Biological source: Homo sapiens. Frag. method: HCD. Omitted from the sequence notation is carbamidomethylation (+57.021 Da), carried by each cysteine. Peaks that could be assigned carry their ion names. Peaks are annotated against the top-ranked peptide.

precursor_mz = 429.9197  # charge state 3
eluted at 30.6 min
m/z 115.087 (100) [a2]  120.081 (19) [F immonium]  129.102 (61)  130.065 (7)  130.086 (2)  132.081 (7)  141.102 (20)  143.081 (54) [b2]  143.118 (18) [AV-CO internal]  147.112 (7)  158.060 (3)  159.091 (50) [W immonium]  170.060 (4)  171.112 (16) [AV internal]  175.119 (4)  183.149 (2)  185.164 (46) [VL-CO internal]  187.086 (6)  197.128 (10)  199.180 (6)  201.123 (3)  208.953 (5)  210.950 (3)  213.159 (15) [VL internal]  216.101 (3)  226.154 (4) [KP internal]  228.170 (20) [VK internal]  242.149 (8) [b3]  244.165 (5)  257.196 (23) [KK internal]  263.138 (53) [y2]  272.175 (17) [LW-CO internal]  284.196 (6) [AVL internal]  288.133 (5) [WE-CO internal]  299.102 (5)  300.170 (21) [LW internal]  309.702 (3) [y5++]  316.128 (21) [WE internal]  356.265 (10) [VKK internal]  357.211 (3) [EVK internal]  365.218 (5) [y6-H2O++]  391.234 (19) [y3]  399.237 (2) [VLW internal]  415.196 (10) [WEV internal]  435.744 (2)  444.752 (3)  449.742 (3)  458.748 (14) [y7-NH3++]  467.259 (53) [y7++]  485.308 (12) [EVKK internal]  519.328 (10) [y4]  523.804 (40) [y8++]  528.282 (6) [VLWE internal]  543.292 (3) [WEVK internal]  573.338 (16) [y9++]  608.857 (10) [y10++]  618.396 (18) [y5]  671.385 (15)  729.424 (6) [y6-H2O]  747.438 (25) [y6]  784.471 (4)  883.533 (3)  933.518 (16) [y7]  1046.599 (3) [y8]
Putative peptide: AAVLWEVKKPF, probability 0.99
Modified residues: none
Calculated monoisotopic mass: 1286.7387 Da
Mass error: -1.1 ppm
Matched intensity: 80%
Bonds covered: 9 of 10
Protein: All-trans-retinol dehydrogenase [NAD(+)] ADH1B (ADH1B, P00325)
Organism: Homo sapiens
Precursor neutral mass: 1286.737 Da
Order not shown by the fragments: P10-F11